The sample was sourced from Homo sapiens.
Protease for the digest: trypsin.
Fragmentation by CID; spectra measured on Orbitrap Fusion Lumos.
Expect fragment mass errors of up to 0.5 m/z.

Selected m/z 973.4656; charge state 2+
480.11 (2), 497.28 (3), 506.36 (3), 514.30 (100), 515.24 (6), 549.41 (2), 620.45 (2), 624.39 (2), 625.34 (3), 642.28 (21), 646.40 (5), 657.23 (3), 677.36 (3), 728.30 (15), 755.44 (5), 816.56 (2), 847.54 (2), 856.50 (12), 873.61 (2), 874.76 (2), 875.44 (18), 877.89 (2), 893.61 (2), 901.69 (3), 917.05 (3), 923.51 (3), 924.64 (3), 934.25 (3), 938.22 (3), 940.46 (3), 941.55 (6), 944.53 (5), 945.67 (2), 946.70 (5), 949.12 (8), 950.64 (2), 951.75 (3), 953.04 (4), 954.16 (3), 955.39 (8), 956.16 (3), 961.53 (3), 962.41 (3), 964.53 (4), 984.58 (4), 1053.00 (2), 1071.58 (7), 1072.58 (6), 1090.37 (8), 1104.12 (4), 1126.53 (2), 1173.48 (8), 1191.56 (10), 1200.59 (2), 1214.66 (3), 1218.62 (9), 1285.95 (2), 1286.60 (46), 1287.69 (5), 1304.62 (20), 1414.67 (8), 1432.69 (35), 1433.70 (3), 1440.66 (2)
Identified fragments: 497.28: y4-NH3, 506.36: b2, 514.30: y4, 515.24: y4 isotope, 624.39: y5-H2O, 625.34: y5-NH3, 642.28: y5, 657.23: b3, 728.30: b4, 755.44: y6, 856.50: y7, 875.44: b5, 944.53: b6-H2O, 945.67: b6-H2O isotope, 962.41: b6, 964.53: prec-H2O 2+, 984.58: y8, 1071.58: y9, 1090.37: b7, 1173.48: b8-H2O, 1191.56: b8, 1200.59: y10-H2O, 1218.62: y10, 1286.60: b9-H2O, 1304.62: b9, 1414.67: b10-H2O, 1432.69: b10, 1433.70: b10 isotope, 1440.66: y12
Match: (tmt)-EFC(triox)AFSQTLQPQNR
Estimated confidence: 0.90
Close rivals: none
Mods: a TMT 6/10/11-plex tag on the N-terminus and trioxidation on C3
Precursor mass error: -1.9 ppm
Share of listed intensity explained: 76%
Cleavages seen: 9 of 13
Precursor neutral mass: 1944.917 Da
Order not fixed by the main ion series: E1-F2, P11-R14